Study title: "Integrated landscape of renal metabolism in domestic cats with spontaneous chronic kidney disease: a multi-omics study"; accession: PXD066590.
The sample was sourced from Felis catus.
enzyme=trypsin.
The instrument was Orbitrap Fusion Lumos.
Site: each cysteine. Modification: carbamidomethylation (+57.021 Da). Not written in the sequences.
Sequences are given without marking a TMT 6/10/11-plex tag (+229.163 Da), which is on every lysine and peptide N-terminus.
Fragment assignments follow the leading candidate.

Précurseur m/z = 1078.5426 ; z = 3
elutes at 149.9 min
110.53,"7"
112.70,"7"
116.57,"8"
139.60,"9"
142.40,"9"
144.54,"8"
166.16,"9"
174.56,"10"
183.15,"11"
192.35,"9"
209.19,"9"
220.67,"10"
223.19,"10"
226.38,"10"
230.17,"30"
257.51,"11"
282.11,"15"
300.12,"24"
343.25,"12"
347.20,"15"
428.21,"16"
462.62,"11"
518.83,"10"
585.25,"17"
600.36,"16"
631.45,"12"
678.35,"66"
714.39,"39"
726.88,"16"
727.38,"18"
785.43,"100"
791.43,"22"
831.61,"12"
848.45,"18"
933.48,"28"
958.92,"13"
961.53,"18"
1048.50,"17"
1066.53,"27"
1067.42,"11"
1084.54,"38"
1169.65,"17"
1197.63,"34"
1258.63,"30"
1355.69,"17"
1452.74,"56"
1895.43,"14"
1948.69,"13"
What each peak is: 347.20 = y3; 933.48 = y8; 1048.50 = y9; 1258.63 = y11; 1355.69 = y12; 678.35 = y12²⁺; 1452.74 = y13; 726.88 = y13²⁺; 600.36 = b3; 714.39 = b4; 785.43 = b5; 1084.54 = b8; 1197.63 = b9; 1066.53 = b8-H2O; 282.11 = PDS-H2O internal; 300.12 = PDS internal; 585.25 = PDSGVE internal; 230.17 = cleaved tag; 727.38 = y13²⁺+i
Sequence: ELQNAPDSIPDSGVEPPPLDTAWVEATR
Estimated confidence: fairly confident, 90%
Explained intensity: 64%; Bonds covered: 11 of 27; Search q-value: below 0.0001; Source protein: PCI domain-containing protein (GPS1, A0ABI7XVV1); Position in protein: 295-322; Observed mass: 3232.606 Da; Residues whose order the peaks leave open: E1-Q3, P6-S8, P10-E15, P18-L19, T21-E25, A26-R28